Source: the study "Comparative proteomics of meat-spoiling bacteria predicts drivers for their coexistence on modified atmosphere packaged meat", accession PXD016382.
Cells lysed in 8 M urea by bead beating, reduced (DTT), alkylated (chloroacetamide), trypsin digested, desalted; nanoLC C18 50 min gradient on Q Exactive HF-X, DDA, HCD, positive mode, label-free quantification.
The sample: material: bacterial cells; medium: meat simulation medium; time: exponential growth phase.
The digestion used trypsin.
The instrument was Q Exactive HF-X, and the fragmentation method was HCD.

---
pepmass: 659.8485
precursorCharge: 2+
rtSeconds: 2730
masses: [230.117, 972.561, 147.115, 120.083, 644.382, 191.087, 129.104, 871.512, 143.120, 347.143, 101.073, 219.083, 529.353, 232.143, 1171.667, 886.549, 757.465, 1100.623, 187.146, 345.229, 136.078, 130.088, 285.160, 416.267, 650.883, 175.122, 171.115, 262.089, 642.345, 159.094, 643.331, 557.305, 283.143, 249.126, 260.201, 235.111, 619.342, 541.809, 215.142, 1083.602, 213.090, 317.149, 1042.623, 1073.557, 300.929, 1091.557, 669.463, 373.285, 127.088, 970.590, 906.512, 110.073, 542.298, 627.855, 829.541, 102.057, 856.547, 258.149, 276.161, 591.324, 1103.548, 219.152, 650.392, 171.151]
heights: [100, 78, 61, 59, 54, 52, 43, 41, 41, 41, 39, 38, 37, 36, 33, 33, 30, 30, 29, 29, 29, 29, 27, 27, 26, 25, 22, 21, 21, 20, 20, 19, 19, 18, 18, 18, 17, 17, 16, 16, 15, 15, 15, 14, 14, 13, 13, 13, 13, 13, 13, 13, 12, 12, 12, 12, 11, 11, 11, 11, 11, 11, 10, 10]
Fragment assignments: [(101.073, "immonium Q"), (175.122, "y1"), (191.087, "a2"), (219.083, "b2"), (232.143, "y2"), (283.143, "b3-CH4SO"), (345.229, "y3"), (347.143, "b3"), (416.267, "y4"), (529.353, "y5"), (541.809, "y10-H2O++"), (542.298, "y10-NH3++"), (627.855, "precursor-CH4SO++"), (644.382, "y6"), (757.465, "y7"), (871.512, "y8"), (972.561, "y9"), (1083.602, "y10-NH3"), (1100.623, "y10"), (1171.667, "y11")]
Top candidate: M(+15.99)AQTNLDLALGR 0.90
Formula: C54H95N17O19S; Monoisotopic mass: 1317.6711 Da; Intensity explained: 41%; Precursor neutral mass: 1317.682 Da